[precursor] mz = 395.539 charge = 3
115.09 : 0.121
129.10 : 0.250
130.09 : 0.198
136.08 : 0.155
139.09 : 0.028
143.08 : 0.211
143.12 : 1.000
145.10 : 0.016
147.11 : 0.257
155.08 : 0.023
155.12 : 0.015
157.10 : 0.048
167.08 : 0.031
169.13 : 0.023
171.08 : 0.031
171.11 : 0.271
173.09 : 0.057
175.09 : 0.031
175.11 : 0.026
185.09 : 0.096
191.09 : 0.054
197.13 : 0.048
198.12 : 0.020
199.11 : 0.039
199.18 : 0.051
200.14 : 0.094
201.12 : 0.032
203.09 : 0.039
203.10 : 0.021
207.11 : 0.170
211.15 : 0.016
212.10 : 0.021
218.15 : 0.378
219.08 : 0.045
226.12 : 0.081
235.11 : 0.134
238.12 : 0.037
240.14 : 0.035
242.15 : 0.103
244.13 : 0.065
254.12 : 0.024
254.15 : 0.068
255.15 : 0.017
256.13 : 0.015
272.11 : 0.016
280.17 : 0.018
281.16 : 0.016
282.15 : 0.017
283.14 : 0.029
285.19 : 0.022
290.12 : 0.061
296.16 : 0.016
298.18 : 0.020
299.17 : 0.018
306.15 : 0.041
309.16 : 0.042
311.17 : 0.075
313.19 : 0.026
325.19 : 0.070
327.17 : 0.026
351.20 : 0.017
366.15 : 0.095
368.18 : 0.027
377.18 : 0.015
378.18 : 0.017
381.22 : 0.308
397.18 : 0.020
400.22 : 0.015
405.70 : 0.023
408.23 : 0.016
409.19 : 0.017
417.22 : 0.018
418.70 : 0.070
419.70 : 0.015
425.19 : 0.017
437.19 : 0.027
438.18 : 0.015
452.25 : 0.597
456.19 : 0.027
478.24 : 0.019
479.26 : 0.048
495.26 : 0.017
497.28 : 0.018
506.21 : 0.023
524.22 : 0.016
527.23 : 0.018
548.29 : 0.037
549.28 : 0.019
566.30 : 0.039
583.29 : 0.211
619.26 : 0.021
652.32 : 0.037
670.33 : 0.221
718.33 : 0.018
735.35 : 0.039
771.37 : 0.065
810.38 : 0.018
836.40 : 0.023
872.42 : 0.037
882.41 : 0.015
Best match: GLAATTSMAYAK 99%
Modified residues: none
Explained intensity: 78%
Bond coverage: 10 of 11
Source protein: Fanconi anemia group E protein (FANCE, Q9HB96)
Species: Homo sapiens
Precursor neutral mass: 1183.595 Da
Order not fixed by the main ion series: G1-L2
Assigned peaks:
internal AA-CO: 115.09
y_1-H2O: 129.10
y_1-NH3: 130.09
immonium Y: 136.08
internal AA: 143.08
a_2: 143.12
internal AT-CO: 145.10
y_1: 147.11
internal AT-H2O: 155.08
b_2: 171.11
internal AT: 173.09
internal MA-CO: 175.09
internal TT-CO: 175.11
internal TT-H2O: 185.09
internal SM-CO: 191.09
y_2-H2O: 200.14
y_2-NH3: 201.12
internal MA: 203.09
internal TT: 203.10
internal AY-CO: 207.11
y_2: 218.15
internal SM: 219.08
internal AAT-H2O: 226.12
internal AY: 235.11
b_3: 242.15
internal AAT: 244.13
internal SMA-H2O: 272.11
a_4: 285.19
internal SMA: 290.12
internal AYA: 306.15
b_4: 313.19
internal MAY: 366.15
y_3: 381.22
internal MAYA: 437.19
y_4: 452.25
y_5: 583.29
y_6-H2O: 652.32
y_6: 670.33
y_7: 771.37
y_8: 872.42

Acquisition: Sample source (organism): Homo sapiens. Proteins were cut into peptides with trypsin. Fragmentation was carried out by HCD.